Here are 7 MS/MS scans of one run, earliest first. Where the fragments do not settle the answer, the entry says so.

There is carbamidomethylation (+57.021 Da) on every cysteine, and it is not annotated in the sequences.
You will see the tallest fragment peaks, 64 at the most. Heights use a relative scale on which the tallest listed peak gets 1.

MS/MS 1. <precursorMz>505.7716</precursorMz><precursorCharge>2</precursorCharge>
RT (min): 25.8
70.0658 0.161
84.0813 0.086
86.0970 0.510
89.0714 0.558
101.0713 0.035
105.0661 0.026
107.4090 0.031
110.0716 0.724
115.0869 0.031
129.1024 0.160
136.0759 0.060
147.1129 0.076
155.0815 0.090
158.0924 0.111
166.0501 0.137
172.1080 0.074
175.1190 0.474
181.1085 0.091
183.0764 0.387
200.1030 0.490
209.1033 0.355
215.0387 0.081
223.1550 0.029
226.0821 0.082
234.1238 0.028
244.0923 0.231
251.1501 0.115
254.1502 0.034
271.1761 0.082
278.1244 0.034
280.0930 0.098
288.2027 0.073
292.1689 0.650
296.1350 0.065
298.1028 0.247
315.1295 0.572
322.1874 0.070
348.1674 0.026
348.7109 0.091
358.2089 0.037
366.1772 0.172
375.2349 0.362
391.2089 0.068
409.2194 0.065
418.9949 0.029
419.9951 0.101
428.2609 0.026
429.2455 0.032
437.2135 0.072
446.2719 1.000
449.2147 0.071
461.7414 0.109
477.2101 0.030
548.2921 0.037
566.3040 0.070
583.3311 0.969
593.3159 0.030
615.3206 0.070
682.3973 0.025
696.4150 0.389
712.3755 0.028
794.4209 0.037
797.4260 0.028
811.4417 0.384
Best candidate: AQDIHASIR (99%)
Modifications: none; Elemental formula: C42H71N15O14; Source protein: Triosephosphate isomerase (TPI1, P00942); Residues: 181-189; Protein's organism: Saccharomyces cerevisiae; Specificity: one end was not made by the enzyme
Labelled peaks: 86.10: immonium L/I | 101.07: immonium Q | 110.07: immonium H | 158.09: y1-NH3 | 172.11: a2 | 175.12: y1 | 181.11: HA-CO internal | 183.08: b2-NH3 | 200.10: b2 | 209.10: HA internal | 223.16: IH-CO internal | 244.09: QD internal | 251.15: IH internal | 271.18: y2-NH3 | 278.12: HAS-H2O internal | 288.20: y2 | 292.17: y5^2 | 296.14: HAS internal | 298.10: b3-NH3 | 315.13: b3 | 322.19: IHA internal | 348.71: y6^2 | 358.21: y3-NH3 | 366.18: DIH internal | 375.23: y3 | 409.22: IHAS internal | 428.26: y4-H2O | 429.25: y4-NH3 | 437.21: DIHA internal | 446.27: y4 | 461.74: y8-NH3^2 | 566.30: y5-NH3 | 583.33: y5 | 696.42: y6 | 794.42: y7-NH3 | 811.44: y7

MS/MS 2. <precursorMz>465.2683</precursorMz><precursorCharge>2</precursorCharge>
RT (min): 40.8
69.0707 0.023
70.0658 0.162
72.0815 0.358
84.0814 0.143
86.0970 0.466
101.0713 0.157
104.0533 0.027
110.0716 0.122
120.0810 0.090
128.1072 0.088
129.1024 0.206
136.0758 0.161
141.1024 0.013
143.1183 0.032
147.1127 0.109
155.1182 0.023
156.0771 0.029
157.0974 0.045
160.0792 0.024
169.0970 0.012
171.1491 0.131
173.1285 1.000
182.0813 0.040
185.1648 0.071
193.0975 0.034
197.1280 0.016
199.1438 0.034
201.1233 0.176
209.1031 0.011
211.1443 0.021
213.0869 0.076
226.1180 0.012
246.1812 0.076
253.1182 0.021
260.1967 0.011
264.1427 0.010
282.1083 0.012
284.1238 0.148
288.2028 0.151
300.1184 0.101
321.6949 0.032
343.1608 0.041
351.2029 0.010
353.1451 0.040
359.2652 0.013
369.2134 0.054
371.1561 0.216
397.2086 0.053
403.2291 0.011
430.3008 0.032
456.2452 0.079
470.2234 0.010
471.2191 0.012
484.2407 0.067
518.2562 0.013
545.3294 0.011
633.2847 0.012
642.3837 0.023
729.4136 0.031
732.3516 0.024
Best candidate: TVSPDAIVK (95%)
Modifications: none; Elemental formula: C41H72N10O14; Source protein: Adenosine kinase (ADO1, P47143); Residues: 168-176; Protein's organism: Saccharomyces cerevisiae; Specificity: one end was not made by the enzyme
Labelled peaks: 70.07: immonium P | 72.08: immonium V | 84.08: immonium K-NH3 | 86.10: immonium L/I | 129.10: y1-H2O | 147.11: y1 | 173.13: a2 | 201.12: b2 | 213.09: PD internal | 246.18: y2 | 282.11: SPD-H2O internal | 284.12: PDA internal | 300.12: SPD internal | 321.69: y6^2 | 359.27: y3 | 371.16: SPDA internal | 397.21: PDAI internal | 430.30: y4 | 545.33: y5 | 642.38: y6 | 729.41: y7

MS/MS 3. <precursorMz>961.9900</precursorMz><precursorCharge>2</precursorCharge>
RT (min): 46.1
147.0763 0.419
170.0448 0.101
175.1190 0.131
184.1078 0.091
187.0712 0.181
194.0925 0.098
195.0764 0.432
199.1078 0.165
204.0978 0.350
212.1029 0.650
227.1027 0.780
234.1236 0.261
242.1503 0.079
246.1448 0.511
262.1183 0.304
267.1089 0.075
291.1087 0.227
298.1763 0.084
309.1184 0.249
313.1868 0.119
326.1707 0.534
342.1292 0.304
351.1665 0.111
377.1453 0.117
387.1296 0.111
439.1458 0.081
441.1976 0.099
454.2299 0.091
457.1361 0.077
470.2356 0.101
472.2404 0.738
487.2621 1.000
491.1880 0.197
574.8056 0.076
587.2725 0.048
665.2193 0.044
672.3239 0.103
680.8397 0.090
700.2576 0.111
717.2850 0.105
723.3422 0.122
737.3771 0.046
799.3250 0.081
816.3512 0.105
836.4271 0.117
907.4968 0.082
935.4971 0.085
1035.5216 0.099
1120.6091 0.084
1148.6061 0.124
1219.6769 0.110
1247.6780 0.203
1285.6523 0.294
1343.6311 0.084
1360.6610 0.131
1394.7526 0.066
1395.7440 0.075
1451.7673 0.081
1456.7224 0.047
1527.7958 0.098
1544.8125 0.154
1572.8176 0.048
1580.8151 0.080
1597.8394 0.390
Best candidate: NPNPSKPRPNEELVFGQ (99%)
Modifications: none; Elemental formula: C84H131N25O27; Source protein: Branched-chain-amino-acid aminotransferase, mitochondrial (BAT1, P38891); Residues: 33-49; Protein's organism: Saccharomyces cerevisiae; Specificity: one end was not made by the enzyme
Labelled peaks: 147.08: y1 | 184.11: a2 | 187.07: y2-NH3 | 194.09: b2-H2O | 195.08: b2-NH3 | 204.10: y2 | 212.10: b2 | 309.12: b3-NH3 | 313.19: PSK internal | 351.17: y3 | 672.32: b12-NH3^2 | 680.84: b12^2 | 723.34: PRPNEE internal | 737.38: b13^2 | 1285.65: y11 | 1343.63: b12-NH3 | 1360.66: b12 | 1395.74: y12-H2O | 1456.72: b13-NH3 | 1544.81: a14 | 1572.82: b14 | 1580.82: y14-NH3 | 1597.84: y14

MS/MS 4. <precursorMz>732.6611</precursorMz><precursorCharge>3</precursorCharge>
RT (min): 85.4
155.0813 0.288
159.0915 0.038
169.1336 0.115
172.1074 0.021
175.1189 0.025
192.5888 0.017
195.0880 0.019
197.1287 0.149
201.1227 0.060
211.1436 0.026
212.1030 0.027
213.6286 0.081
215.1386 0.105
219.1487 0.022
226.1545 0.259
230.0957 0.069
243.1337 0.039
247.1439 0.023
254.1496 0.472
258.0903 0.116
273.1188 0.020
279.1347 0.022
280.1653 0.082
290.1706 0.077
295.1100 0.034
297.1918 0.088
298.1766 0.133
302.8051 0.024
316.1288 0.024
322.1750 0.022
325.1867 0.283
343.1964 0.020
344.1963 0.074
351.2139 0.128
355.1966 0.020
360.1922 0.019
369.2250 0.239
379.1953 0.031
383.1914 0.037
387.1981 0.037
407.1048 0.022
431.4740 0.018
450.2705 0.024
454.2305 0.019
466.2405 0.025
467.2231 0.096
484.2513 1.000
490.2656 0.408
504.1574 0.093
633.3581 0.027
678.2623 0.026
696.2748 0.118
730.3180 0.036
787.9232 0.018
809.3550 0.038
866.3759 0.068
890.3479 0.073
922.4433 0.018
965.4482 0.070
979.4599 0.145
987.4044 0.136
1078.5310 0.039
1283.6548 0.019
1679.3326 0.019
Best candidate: GEGHWEILGVMPCMDPPRD (99%)
Modifications: only the fixed ones; Elemental formula: C94H142N26O29S3; Specificity: one end was not made by the enzyme
Labelled peaks: 159.09: immonium W | 273.12: y2-NH3 | 351.21: PPR internal | 387.20: y3 | 407.10: CMD internal | 466.24: y4-H2O | 467.22: y4-NH3 | 484.25: y4 | 504.16: PCMD internal | 678.26: b6-H2O | 696.27: b6 | 730.32: y6 | 809.36: b7 | 890.35: y7 | 922.44: b8 | 979.46: b9 | 987.40: y8 | 1078.53: b10

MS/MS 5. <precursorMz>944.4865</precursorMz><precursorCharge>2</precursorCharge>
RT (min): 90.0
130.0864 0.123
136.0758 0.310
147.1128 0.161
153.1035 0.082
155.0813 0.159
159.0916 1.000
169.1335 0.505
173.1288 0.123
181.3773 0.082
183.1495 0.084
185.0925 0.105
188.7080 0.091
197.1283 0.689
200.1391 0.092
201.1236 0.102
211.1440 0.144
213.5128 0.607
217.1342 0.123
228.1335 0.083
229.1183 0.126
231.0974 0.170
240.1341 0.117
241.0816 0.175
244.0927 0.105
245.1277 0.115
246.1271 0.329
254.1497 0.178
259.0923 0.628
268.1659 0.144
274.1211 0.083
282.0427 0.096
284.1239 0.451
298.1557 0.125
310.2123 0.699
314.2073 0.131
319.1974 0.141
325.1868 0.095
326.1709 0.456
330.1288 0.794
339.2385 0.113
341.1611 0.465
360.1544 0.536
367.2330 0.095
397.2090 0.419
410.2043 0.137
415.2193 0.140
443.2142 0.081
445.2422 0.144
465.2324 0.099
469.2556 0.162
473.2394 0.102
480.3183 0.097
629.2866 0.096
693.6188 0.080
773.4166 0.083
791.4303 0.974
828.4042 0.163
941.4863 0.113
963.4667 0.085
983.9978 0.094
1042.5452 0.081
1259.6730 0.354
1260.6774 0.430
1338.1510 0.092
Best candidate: EEALWPGWKPFDITAK (70%) or none of these (30%)
Labelled peaks: 130.09: y1-NH3 | 147.11: y1 | 159.09: immonium W | 200.14: y2-H2O | 201.12: y2-NH3 | 231.10: a2 | 241.08: b2-H2O | 259.09: b2 | 319.20: y3 | 330.13: b3 | 341.16: WPG internal | 360.15: PFD internal | 415.22: a4 | 443.21: b4 | 469.26: PGWK internal | 473.24: PFDI internal | 629.29: b5 | 773.42: y7-H2O | 791.43: y7 | 1259.67: y11 | 1260.68: y11 isotope

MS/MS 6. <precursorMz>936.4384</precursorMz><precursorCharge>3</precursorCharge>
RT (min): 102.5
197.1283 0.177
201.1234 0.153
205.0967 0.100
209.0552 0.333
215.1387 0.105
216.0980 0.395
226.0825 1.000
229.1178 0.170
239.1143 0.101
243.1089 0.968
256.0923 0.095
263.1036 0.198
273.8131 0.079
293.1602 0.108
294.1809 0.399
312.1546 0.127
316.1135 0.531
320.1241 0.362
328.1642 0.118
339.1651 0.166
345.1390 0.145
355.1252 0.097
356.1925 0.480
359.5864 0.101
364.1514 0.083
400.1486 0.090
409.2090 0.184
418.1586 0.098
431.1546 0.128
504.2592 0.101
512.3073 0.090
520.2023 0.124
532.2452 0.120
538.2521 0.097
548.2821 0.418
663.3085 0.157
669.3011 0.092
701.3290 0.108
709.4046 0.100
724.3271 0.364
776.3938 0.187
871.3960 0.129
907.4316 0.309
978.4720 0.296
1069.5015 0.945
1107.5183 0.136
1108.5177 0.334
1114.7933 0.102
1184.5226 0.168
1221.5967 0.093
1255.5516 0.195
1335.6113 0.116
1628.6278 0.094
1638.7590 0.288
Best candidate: NQLTNEIDEISNTDIEAMLDHTYK (90%)
Modifications: none; Elemental formula: C118H187N31O46S; Source protein: Pentafunctional AROM polypeptide (ARO1, P08566); Residues: 226-249; Protein's organism: Saccharomyces cerevisiae; Specificity: one end was not made by the enzyme
Labelled peaks: 226.08: b2-NH3 | 243.11: b2 | 339.17: b3-NH3 | 345.14: TNE internal | 356.19: b3 | 418.16: SNTD internal | 548.28: y4 | 663.31: y5 | 776.39: y6 | 907.43: y7 | 978.47: y8 | 1107.52: y9 | 1335.61: y11

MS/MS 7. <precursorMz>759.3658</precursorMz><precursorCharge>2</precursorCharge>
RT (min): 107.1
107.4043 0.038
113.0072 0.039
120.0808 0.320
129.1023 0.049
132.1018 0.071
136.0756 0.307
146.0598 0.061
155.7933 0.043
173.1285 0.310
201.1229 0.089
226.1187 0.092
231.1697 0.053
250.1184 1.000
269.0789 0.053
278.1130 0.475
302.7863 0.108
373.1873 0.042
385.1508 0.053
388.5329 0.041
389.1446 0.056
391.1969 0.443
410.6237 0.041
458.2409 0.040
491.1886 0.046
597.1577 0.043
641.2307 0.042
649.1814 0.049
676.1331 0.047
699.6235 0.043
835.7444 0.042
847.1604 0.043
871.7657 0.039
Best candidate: NYIASGFDNGFTVL (55%) or none of these (45%)
Labelled peaks: 120.08: immonium F | 132.10: y1 | 136.08: immonium Y | 173.13: TV-CO internal | 201.12: TV internal | 231.17: y2 | 250.12: a2 | 278.11: b2 | 373.19: b3-H2O | 391.20: b3

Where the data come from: The material is from Saccharomyces cerevisiae. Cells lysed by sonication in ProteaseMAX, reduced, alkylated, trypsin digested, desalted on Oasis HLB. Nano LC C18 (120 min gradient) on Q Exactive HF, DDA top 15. Sample conditions: medium: YPD. The protein sample was treated with trypsin for digestion. The measurements were made on Q Exactive HF.